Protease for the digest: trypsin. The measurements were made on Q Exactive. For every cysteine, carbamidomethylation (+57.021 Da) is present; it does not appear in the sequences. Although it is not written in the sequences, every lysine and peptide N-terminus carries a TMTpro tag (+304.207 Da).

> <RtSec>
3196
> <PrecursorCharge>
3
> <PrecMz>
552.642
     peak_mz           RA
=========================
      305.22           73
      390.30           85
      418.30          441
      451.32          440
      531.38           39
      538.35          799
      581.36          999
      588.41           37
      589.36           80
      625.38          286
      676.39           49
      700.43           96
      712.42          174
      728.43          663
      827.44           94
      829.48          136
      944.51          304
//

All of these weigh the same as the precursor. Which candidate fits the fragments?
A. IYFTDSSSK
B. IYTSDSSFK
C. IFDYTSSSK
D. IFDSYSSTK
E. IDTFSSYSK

A
Matched b and y ions by option: 10 for A, 3 for B, 6 for C, 2 for D and 3 for E.

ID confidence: almost certain, 99%
Labelled peaks: [(451.32, "y(1)"), (538.35, "y(2)"), (625.38, "y(3)"), (712.42, "y(4)"), (827.44, "y(5)"), (418.30, "b(1)"), (581.36, "b(2)"), (728.43, "b(3)"), (829.48, "b(4)"), (944.51, "b(5)"), (390.30, "a(1)"), (700.43, "a(3)"), (305.22, "whole tag")]